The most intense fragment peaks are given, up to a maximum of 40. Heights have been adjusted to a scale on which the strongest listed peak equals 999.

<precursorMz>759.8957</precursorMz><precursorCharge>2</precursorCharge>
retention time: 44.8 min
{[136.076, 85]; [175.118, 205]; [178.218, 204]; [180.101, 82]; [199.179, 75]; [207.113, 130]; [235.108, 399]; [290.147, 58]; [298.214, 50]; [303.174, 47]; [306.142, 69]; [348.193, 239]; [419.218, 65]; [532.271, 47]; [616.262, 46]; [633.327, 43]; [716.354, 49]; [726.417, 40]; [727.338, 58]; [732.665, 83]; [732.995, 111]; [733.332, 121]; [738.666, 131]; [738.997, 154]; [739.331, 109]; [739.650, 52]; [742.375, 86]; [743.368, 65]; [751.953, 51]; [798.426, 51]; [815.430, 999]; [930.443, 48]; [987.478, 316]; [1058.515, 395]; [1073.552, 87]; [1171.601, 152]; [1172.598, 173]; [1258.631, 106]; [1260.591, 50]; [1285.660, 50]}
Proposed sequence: YALLAGDPSVLEDR [0.99]
Chemical formula: C67H107N17O23
Bond coverage: 8 of 13
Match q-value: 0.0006
Termini: one end was not made by the enzyme
Order taken from the database: Y1-A2, G6-D7, P8-V10, L11-E12
Annotated peaks: imm Y at 136.076 | y1 at 175.118 | a2 at 207.113 | b2 at 235.108 | y2 at 290.147 | int(ALL) at 298.214 | b3 at 348.193 | y4 at 532.271 | y7 at 815.430 | y9 at 987.478 | y10 at 1058.515 | y11 at 1171.601 | y11+i at 1172.598

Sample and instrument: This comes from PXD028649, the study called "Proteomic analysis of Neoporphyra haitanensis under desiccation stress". The material is from Pyropia haitanensis. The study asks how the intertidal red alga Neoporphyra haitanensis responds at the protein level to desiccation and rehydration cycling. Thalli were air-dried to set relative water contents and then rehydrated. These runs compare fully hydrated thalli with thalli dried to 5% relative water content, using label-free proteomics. Cleaved with trypsin. Instrument = Orbitrap Fusion Lumos; fragmentation = HCD.